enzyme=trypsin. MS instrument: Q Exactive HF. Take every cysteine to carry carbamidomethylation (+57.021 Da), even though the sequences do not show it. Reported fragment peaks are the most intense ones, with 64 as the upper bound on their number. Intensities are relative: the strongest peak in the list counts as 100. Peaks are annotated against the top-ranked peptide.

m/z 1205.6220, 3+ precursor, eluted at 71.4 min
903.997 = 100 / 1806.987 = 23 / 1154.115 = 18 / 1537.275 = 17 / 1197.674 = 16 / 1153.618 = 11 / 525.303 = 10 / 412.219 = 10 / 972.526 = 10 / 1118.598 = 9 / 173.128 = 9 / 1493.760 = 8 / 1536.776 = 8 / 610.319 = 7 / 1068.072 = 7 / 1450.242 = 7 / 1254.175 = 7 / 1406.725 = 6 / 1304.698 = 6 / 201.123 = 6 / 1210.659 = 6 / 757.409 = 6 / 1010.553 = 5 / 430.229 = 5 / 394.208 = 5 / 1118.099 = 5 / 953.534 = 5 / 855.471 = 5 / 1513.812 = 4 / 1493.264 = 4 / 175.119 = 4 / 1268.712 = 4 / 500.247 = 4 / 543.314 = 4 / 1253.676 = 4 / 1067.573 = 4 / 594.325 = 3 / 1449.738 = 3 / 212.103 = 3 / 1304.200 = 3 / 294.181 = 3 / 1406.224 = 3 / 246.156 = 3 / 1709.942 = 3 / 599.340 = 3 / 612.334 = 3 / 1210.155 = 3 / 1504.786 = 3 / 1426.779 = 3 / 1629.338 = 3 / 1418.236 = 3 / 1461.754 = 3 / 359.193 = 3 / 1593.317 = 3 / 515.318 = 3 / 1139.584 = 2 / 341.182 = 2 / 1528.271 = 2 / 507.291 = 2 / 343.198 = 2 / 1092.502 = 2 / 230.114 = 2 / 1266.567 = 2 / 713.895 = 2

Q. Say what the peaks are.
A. 175.12 y1 +R; 246.16 y2 +A; 972.53 y9; 1197.67 y11 +PK; 599.34 y11 2+; 1268.71 y12 +A; 1426.78 y14 +SA; 713.90 y14 2+; 1513.81 y15 +S; 757.41 y15 2+; 1709.94 y17 +PV; 855.47 y17 2+; 1806.99 y18 +P; 904.00 y18 2+; 953.53 y19 2+ +V; 1010.55 y20 2+ +N; 1067.57 y21 2+ +N; 1118.10 y22 2+ +T; 1153.62 y23 2+ +A; 1210.16 y24 2+ +I; 1253.68 y25 2+ +S; 1304.20 y26 2+ +T; 1406.22 y28 2+ +GM(ox); 1449.74 y29 2+ +S; 1493.26 y30 2+ +S; 1536.78 y31 2+ +S; 201.12 b2 +TV; 359.19 b4 +GT; 430.23 b5 +A; 543.31 b6 +L; 1528.27 y31-NH3 2+; 341.18 b4-H2O; 412.22 b5-H2O; 525.30 b6-H2O; 612.33 b7-H2O; 173.13 a2; 515.32 a6; 212.10 int GTA-H2O; 230.11 int GTA; 294.18 int VPP; 343.20 int GTAL; 1068.07 y21 2+ M+1; 1118.60 y22 2+ M+1; 1154.12 y23 2+ M+1; 1210.66 y24 2+ M+1; 1254.18 y25 2+ M+1; 1304.70 y26 2+ M+1; 1406.73 y28 2+ M+1; 1450.24 y29 2+ M+1; 1493.76 y30 2+ M+1; 1537.28 y31 2+ M+1

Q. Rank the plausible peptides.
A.
1. TVGTALSSSGM(ox)TSIATNNVPPVSSAAPKPTSWAAIAR - 0.99

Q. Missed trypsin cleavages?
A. Missed cleavages: none.

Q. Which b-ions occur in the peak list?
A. b2, b4, b5 and b6.

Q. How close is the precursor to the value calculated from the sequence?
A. From the calculated m/z, 1205.6209, an error of +0.9 ppm follows.

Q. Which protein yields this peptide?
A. YTH domain-containing family protein 3 (Ythdf3, Q8BYK6), residues 207 to 243.